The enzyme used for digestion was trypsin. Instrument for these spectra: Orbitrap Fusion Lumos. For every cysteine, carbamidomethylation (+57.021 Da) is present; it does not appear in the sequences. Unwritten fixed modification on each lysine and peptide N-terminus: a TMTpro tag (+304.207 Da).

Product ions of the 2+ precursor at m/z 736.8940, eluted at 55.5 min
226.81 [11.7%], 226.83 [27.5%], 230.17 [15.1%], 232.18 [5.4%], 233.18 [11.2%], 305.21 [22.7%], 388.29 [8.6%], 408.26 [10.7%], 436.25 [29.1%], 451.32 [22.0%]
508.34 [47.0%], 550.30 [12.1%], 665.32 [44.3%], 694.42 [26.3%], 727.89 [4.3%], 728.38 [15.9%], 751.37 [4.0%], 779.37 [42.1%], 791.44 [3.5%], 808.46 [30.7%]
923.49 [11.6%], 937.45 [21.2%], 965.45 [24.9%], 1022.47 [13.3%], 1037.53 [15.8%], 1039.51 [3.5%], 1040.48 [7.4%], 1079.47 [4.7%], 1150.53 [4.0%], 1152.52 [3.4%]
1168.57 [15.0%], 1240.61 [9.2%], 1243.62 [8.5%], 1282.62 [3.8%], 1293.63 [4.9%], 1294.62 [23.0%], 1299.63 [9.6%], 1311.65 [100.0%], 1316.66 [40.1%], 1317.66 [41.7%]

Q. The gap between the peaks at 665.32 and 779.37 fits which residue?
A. The spacing of 114.05 matches asparagine (N), whose residue mass is 114.04.

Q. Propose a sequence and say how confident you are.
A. MNDNWGK (confidence 99%)

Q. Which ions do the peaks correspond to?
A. 508.34 is y2, 665.32 is b3, 779.37 is b4, 808.46 is y4, 436.25 is b1, 694.42 is y3, 965.45 is b5, 305.21 is cleaved tag, 451.32 is y1, 937.45 is a5, 728.38 is p-NH3^2, 1037.53 is y6, 1022.47 is b6, 550.30 is b2, 923.49 is y5, 408.26 is a1, 727.89 is p-H2O^2, 751.37 is a4, 791.44 is y4-NH3